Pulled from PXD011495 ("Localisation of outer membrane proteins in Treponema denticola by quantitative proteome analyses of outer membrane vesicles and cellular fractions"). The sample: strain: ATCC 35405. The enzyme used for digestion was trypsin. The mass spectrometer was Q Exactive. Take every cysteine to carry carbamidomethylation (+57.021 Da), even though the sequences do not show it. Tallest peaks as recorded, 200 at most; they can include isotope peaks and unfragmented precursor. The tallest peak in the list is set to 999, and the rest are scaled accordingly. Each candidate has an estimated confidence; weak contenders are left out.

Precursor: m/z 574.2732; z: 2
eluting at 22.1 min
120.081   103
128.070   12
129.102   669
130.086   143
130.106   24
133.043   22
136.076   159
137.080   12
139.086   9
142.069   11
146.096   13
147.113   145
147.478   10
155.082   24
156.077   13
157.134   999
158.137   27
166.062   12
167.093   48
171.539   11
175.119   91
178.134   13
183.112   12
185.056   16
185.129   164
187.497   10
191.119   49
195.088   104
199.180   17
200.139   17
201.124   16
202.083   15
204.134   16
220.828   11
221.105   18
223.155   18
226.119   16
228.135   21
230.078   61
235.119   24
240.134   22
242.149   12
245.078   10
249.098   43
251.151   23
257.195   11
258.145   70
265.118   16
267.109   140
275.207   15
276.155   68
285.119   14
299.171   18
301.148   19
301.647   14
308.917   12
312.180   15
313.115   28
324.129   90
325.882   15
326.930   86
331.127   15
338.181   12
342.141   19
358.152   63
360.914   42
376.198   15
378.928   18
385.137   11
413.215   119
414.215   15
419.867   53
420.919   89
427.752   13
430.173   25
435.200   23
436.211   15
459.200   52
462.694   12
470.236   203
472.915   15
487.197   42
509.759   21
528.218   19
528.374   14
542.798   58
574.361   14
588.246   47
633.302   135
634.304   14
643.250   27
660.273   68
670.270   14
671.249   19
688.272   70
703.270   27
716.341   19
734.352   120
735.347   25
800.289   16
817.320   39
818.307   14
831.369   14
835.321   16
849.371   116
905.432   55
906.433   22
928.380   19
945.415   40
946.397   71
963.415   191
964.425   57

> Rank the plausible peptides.
AINDTYGHEK - 99%

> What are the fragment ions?
129.102 [y1-H2O] | 130.086 [y1-NH3] | 130.106 [y1-H2O+i] | 136.076 [imm Y] | 137.080 [imm Y+i] | 147.113 [y1] | 157.134 [a2] | 158.137 [a2+i] | 167.093 [internal GH-CO] | 185.129 [b2] | 195.088 [internal GH] | 200.139 [internal IN-CO] | 202.083 [internal ND-CO] | 228.135 [internal IN] | 230.078 [internal ND] | 249.098 [internal HE-H2O] | 258.145 [y2-H2O] | 265.118 [internal TY] | 267.109 [internal HE] | 276.155 [y2] | 299.171 [b3] | 313.115 [internal NDT-H2O] | 324.129 [internal GHE] | 331.127 [internal NDT] | 358.152 [internal YGH] | 413.215 [y3] | 414.215 [y3+i] | 459.200 [internal TYGH] | 470.236 [y4] | 487.197 [internal YGHE] | 633.302 [y5] | 634.304 [y5+i] | 716.341 [y6-H2O] | 734.352 [y6] | 831.369 [y7-H2O] | 849.371 [y7] | 945.415 [y8-H2O] | 946.397 [y8-NH3] | 963.415 [y8] | 964.425 [y8+i]